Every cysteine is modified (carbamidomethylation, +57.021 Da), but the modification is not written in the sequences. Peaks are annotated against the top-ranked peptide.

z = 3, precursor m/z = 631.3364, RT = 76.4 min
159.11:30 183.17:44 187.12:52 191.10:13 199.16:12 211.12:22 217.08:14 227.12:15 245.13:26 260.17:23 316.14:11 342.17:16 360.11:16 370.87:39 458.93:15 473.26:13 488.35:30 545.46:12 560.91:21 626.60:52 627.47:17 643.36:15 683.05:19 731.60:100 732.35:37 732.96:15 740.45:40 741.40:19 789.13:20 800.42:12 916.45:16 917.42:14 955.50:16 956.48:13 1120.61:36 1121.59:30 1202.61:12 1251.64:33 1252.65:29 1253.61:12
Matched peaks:
187.12  y3++ +PTR
955.50  y9+
683.05  y13++
731.60  y14++ +P
626.60  b12++
732.35  b14++ +LP
Proposed peptide: MVSLPPPQSDVTLPGPTR [tentative]; or AFTGFIVEADTPGIQIGR [doubtful]
More than one sequence is compatible with the scan.
Measured neutral mass: 1890.987 Da

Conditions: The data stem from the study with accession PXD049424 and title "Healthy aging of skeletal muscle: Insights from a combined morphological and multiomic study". Organism: Homo sapiens. Conditions of this sample: material: skeletal muscle biopsy; clinical group: healthy (no neuromuscular disorder); extract: whole tissue protein lysate, tryptic digest. Protein digestion was performed with trypsin. Setup: Orbitrap Fusion Lumos, HCD. Fragment m/z values are accurate only to about 0.5.